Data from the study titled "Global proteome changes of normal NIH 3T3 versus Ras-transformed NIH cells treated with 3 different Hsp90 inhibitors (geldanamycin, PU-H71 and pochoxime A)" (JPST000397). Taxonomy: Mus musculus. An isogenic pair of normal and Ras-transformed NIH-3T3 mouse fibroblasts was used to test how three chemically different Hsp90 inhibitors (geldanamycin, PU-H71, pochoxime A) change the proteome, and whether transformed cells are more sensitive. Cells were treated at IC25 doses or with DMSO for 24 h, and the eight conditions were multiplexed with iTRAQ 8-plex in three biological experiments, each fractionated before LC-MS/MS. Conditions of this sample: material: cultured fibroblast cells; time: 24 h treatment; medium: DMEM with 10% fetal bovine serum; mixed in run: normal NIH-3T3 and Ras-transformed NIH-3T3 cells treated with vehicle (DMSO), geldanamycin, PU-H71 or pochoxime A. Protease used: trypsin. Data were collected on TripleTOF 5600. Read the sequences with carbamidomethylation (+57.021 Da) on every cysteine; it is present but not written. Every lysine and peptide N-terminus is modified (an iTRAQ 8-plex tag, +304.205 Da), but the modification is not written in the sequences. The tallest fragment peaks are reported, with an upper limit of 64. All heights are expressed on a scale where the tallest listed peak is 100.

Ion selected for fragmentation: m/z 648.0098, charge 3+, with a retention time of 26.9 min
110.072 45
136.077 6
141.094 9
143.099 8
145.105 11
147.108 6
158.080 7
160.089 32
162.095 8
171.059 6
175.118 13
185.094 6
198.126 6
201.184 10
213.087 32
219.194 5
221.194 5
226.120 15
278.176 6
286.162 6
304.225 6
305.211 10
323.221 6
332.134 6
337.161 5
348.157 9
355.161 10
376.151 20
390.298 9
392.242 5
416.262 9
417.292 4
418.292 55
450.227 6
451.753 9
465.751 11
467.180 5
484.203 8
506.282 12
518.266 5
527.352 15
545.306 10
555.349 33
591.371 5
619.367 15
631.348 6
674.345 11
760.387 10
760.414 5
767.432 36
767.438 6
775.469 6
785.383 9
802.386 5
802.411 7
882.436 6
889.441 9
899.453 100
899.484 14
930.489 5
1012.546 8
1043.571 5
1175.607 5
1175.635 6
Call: LHPDYIPQEELQR
Certainty: very strong
Formula: C80[13C]7H136N23[15N]O26
Calculated mass: 1941.0263 Da
Cleavages seen: 10 of 12
Protein match: MICAL-like protein 2 (Micall2, Q3TN34)
Identified fragments: 110.072: immonium H | 136.077: immonium Y | 175.118: y1 | 213.087: internal PD | 278.176: b2^2 | 305.211: intact tag | 355.161: internal PQE | 376.151: internal PDY | 390.298: a1 | 416.262: y3 | 418.292: b1 | 450.227: y7^2 | 465.751: b5^2 | 484.203: internal PQEE | 527.352: a2 | 545.306: y4 | 555.349: b2 | 674.345: y5 | 767.438: b4 | 785.383: y6-NH3 | 802.411: y6 | 882.436: y7-NH3 | 899.453: y7 | 930.489: b5 | 1012.546: y8 | 1043.571: b6 | 1175.607: y9